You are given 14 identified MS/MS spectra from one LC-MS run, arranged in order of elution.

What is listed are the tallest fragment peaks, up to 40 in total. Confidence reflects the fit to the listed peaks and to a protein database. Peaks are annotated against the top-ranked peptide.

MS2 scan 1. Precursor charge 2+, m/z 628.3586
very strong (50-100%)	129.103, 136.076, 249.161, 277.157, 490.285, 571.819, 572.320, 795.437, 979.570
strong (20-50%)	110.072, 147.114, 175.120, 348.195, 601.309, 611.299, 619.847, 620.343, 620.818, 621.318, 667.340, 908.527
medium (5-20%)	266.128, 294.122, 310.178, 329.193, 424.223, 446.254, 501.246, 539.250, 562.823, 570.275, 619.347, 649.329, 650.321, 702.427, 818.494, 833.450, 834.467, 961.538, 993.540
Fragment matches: y1 (147.114); y2 (310.178); y3 (424.223); y4 (539.250); y5 (667.340); y6 (795.437); y7 (908.527); y8 (979.570); y8(2+) (490.285); y9(2+) (571.819); b2 (277.157); b3 (348.195); y1-H2O (129.103); y5-H2O (649.329); y5-NH3 (650.321); y7-NH3(2+) (446.254); a2 (249.161); precursor-NH3(2+) (619.847); imm. Y (136.076); y9(2+) M+1 (572.320)
Top candidate: LYALKKDNYK - near certain
Error: +4.3 ppm | Protein match: Basic amino acid ABC transporter substrate-binding protein (C3Y92_06705, A0A4P6HIG6)

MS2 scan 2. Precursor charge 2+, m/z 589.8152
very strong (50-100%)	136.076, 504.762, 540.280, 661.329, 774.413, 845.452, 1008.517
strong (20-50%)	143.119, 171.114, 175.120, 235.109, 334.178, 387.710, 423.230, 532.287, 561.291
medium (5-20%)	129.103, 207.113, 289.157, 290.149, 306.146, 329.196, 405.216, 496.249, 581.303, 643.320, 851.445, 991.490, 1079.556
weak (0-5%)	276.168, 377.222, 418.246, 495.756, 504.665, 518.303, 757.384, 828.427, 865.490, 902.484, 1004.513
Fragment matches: y1 (175.120); y2 (290.149); y3 (418.246); y4 (532.287); y5 (661.329); y6 (774.413); y6(2+) (387.710); y7 (845.452); y7(2+) (423.230); y8 (1008.517); y8(2+) (504.762); y9 (1079.556); y9(2+) (540.280); b2 (171.114); b3 (334.178); b4 (405.216); b5 (518.303); b9 (1004.513); y5-H2O (643.320); y6-NH3 (757.384); y7-NH3 (828.427); y8-NH3 (991.490); y8-H2O(2+) (495.756); y8-NH3(2+) (496.249); a2 (143.119); a4 (377.222); precursor-NH3(2+) (581.303); int(AY-CO) (207.113); int(AY) (235.109); int(AYA) (306.146); imm. Y (136.076)
Top candidate: VAYALENKDR - near certain
Error: +5.7 ppm | Protein match: Small ribosomal subunit protein uS19 (rpsS, A0A4P6I3I0)

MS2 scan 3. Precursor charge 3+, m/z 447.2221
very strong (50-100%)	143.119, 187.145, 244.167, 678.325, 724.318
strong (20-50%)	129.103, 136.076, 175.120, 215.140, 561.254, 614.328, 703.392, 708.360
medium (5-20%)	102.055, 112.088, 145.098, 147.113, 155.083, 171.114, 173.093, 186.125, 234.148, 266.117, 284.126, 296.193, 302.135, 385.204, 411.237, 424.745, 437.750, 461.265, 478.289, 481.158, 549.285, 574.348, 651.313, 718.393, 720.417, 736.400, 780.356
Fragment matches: y1 (147.113); y2 (234.148); y6 (708.360); y10(3+) (385.204); b3 (284.126); y1-H2O (129.103); b3-H2O (266.117); a1 (102.055); imm. Y (136.076)
Top candidate: EGPYGKPVYDSK - very likely
Error: -0.8 ppm | Protein match: Cytochrome C (C3Y92_05095, A0A4P6HHP7)

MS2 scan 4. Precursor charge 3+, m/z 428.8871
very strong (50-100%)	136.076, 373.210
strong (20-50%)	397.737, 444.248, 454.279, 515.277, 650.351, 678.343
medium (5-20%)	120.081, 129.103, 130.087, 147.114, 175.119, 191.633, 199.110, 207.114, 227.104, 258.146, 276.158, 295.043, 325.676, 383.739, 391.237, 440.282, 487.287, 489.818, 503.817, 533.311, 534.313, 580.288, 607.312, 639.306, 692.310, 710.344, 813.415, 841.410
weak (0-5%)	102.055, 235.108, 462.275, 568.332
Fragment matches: y1 (147.114); y2 (276.158); y3 (373.210); y4 (444.248); y5 (607.312); b5 (515.277); b5(2+) (258.146); b6 (678.343); b7 (841.410); y1-H2O (129.103); y1-NH3 (130.087); a5 (487.287); a6 (650.351); a7 (813.415); int(PE-CO) (199.110); int(YA-CO) (207.114); int(PE) (227.104); int(YA) (235.108); imm. E (102.055); imm. Y (136.076)
Top candidate: IRGMGYYAPEK - near certain
Error: +4.8 ppm | Protein match: Beta-ketoacyl-[acyl-carrier-protein] synthase III (fabH, A0A4P6HM95)

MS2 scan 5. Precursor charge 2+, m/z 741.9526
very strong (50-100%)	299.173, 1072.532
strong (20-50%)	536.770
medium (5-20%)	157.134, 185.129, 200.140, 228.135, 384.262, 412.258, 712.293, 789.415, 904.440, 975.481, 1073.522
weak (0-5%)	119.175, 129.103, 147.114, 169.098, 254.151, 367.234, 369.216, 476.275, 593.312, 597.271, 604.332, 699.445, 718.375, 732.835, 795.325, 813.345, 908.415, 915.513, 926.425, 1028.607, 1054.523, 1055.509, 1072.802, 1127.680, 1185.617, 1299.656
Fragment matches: y1 (147.114); y7 (699.445); y9 (915.513); y10 (1028.607); y11 (1127.680); y1-H2O (129.103); b2-NH3 (169.098)
Top candidate: GKGIVLSEPSVVAVK - very likely
Error: +6.0 ppm | Protein match: Cell shape-determining protein MreB (mreB, A0A4P6HS81)
Likely also present: ALNLPADANQDTIK [z=2] - b2 (185.129); b3 (299.173); b4 (412.258); y4 (476.275); y5 (604.332); y6 (718.375); y7 (789.415); y8 (904.440); y9 (975.481); y10 (1072.532); y11 (1185.617); y12 (1299.656)

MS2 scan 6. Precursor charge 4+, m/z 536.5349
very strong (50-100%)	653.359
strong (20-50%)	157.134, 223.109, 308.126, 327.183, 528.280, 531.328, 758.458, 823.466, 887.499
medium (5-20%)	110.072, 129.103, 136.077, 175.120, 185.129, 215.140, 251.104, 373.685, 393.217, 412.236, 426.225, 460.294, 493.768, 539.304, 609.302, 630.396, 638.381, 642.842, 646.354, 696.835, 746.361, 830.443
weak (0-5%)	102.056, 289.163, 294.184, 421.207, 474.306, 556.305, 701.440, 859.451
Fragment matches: y1 (175.120); y3 (289.163); y4 (426.225); y5 (539.304); y6 (638.381); y12(2+) (642.842); b6 (609.302); b7 (746.361); b7(2+) (373.685); b8 (859.451); b13(2+) (696.835); imm. E (102.056); imm. H (110.072); imm. Y (136.077)
Top candidate: HVGVSEHIPSGYEIVIHGGR - near certain
Error: +6.3 ppm | Protein match: Imidazole glycerol phosphate synthase subunit HisF (hisF, A0A4P6HLS7)
Likely also present: ALEGAVATLAR [z=2] - b2 (185.129); y4 (460.294); y5 (531.328); y6 (630.396); y8 (758.458); y9 (887.499)

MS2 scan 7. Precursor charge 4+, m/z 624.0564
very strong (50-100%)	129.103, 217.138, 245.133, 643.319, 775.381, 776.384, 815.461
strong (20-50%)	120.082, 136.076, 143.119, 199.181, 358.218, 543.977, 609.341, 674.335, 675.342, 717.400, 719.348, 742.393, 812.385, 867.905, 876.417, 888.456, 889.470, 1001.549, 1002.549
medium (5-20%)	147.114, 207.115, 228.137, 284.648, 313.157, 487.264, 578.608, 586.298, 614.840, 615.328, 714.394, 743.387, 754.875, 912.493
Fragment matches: y1 (147.114); y14(2+) (719.348); y15(2+) (754.875); y16(2+) (812.385); y17(2+) (876.417); b6 (586.298); b7 (643.319); b8 (742.393); y1-H2O (129.103); y17-NH3(2+) (867.905); b6-H2O(2+) (284.648); b7-H2O(2+) (313.157); a7 (615.328); a8 (714.394)
Top candidate: RGEAATGVQDAAEETAKAAMDATTK - very likely
Error: +6.1 ppm | Protein match: Chemotaxis protein (C3Y92_12585, A0A4P6HLF4)

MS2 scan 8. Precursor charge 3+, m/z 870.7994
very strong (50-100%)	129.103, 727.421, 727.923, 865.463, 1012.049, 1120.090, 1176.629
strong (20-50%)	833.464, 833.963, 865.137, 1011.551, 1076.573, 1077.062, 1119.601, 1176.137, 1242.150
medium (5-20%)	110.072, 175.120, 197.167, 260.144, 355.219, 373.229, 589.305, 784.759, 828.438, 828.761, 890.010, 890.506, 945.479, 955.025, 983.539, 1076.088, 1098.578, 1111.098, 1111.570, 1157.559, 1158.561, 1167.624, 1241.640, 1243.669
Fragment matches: y1 (175.120); y12(2+) (727.421); y14(2+) (833.464); y15(2+) (890.010); y18(2+) (1011.551); y21(2+) (1176.137); y22(2+) (1241.640); b2 (260.144); b3 (373.229); b5 (589.305); b9 (945.479); b11 (1157.559); y21-NH3(2+) (1167.624); b3-H2O (355.219); imm. H (110.072); y12(2+) M+1 (727.923); y14(2+) M+1 (833.963); y15(2+) M+1 (890.506); b11 M+1 (1158.561)
Top candidate: KMLSEGGEIPDHFGRDEVLVILR - very likely
Error: +4.9 ppm | Protein match: sulfate adenylyltransferase (sat, A0A4P6HMC6)

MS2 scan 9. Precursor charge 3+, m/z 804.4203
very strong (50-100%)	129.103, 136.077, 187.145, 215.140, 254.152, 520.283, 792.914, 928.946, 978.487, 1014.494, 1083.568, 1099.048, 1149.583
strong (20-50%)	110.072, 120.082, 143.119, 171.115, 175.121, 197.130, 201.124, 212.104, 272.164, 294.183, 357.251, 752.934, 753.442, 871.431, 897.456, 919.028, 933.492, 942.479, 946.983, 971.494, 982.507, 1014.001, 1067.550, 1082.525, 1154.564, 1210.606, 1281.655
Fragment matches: y2 (294.183); y4 (520.283); y11 (1210.606); y12 (1281.655); y16(2+) (871.431); y17(2+) (928.946); y18(2+) (978.487); y19(2+) (1014.001); y21(2+) (1099.048); y22(2+) (1149.583); b2 (215.140); b3 (272.164); y1-H2O (129.103); b2-H2O (197.130); b3-H2O (254.152); a2 (187.145); int(GL-CO) (143.119); int(GL) (171.115); imm. F (120.082)
Top candidate: ITGLAVDLM[+15.9949]EAAGKEAGFTPEFK - near certain
Error: +12.5 ppm | Protein match: Basic amino acid ABC transporter substrate-binding protein (C3Y92_06705, A0A4P6HIG6)

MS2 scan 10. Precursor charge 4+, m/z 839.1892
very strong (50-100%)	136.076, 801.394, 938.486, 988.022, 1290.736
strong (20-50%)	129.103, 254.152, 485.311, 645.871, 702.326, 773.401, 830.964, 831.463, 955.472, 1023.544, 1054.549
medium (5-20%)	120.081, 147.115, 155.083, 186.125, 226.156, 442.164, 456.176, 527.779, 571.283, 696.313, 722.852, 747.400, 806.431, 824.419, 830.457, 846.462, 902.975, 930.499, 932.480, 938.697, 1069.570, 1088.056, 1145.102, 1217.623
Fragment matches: y1 (147.115); y4 (485.311); y11 (1290.736); y11(2+) (645.871); y15(2+) (830.457); b5 (571.283); b6 (702.326); b7 (801.394); b9 (955.472); b10 (1054.549); b10(2+) (527.779); b11 (1217.623); y1-H2O (129.103); a7 (773.401); int(PG) (155.083); int(VPG) (254.152); int(YYD) (442.164); imm. Y (136.076); y15(2+) M+1 (830.964); y15(2+) M+2 (831.463)
Top candidate: LRADDMVPGVYYDAQGVNVPVMVEHLPLQK - very likely
Error: +9.8 ppm | Protein match: Large ribosomal subunit protein bL25 (rplY, A0A4P6HIM1)

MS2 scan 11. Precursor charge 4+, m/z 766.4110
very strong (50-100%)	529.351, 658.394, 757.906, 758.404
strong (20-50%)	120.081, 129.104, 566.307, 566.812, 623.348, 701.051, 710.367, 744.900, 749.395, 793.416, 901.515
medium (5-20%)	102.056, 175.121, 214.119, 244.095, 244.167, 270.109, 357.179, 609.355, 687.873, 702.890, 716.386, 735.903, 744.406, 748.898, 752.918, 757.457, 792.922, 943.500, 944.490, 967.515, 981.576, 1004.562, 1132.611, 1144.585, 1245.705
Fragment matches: y1 (175.121); y5 (529.351); y6 (658.394); y7 (757.457); y9 (901.515); b2 (214.119); b10 (981.576); b18(2+) (943.500); b22-H2O(2+) (1144.585); imm. E (102.056); imm. F (120.081)
Top candidate: VNASIKPSALFSQAKPMDFEGSVEGILAR - very likely
Error: +7.9 ppm | Protein match: L-glutamate gamma-semialdehyde dehydrogenase (C3Y92_01280, A0A4V0YQD7)

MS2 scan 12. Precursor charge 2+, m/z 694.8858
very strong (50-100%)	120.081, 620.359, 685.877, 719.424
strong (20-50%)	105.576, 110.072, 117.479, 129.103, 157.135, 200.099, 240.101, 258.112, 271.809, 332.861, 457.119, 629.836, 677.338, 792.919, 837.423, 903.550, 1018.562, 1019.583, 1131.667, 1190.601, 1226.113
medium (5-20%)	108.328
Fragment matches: y6 (620.359); y7 (719.424); y9 (903.550); y10 (1018.562); y11 (1131.667); b2 (258.112); b2-H2O (240.101); precursor-H2O(2+) (685.877); imm. F (120.081)
Top candidate: QEIDALVGAFVAR - very likely
Error: +8.0 ppm | Protein match: Branched-chain amino acid ABC transporter substrate-binding protein (C3Y92_19085, A0A4P6HRQ9)

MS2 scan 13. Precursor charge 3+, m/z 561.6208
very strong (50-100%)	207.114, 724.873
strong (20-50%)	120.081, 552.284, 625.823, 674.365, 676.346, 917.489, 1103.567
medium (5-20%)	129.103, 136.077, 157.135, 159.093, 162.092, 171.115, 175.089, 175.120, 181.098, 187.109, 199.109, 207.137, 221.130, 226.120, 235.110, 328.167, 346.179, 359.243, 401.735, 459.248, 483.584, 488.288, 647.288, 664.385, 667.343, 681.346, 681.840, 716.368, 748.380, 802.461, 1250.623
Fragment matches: y1 (175.120); y3 (359.243); y4 (488.288); y5 (674.365); y6 (802.461); y6(2+) (401.735); y7 (917.489); y7(2+) (459.248); y8 (1103.567); y8(2+) (552.284); y9(2+) (625.823); y10(2+) (676.346); y11(2+) (724.873); y11(3+) (483.584); b2 (235.110); y10-H2O(2+) (667.343); a2 (207.114); int(PT-CO) (171.115); int(PT-H2O) (181.098); int(PT) (199.109); int(FPT-H2O) (328.167); int(FPT) (346.179); int(PTFWD) (647.288); imm. F (120.081); imm. W (159.093)
Top candidate: SFPTFWDKWEAIR - near certain
Error: +9.1 ppm | Protein match: 3-phosphoshikimate 1-carboxyvinyltransferase (aroA, A0A4P6HQC4)

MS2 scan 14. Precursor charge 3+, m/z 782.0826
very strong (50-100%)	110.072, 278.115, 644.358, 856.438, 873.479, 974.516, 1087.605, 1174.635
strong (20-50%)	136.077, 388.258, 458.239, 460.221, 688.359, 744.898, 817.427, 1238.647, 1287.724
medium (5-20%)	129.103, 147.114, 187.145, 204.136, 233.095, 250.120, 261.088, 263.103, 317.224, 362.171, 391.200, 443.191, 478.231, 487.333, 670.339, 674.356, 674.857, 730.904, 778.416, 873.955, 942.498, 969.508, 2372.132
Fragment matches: y6 (644.358); y8 (856.438); y9 (969.508); y12(2+) (674.857); y15(2+) (817.427); y16(2+) (873.955); y17(2+) (942.498); b2 (263.103); b3 (362.171); b11 (1238.647); b12(2+) (688.359); b13(2+) (744.898); imm. H (110.072)
Top candidate: FDVVHLGEVLEHLPDPAGMLR - near certain
Error: +9.1 ppm | Protein match: Class I SAM-dependent methyltransferase (C3Y92_20355, A0A4P6HRX7)
Likely also present: YNLSLTGDDVVALGK [z=2] - y1 (147.114); y2 (204.136); b2 (278.115); y4 (388.258); b3 (391.200); b4 (478.231); y10 (974.516); y11 (1087.605); y12 (1174.635); y13 (1287.724)

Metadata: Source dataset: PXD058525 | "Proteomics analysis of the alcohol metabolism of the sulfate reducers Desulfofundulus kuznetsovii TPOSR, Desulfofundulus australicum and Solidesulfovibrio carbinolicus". The sample: material: cells; genotype: wild type; treatment: electron donor: methanol; dose: 20 mM; medium: sulfate basal medium with cobalt and vitamin B12; time: mid-exponential phase. Enzyme: trypsin. The measurements used Orbitrap Exploris 480 as the mass spectrometer and HCD for fragmentation.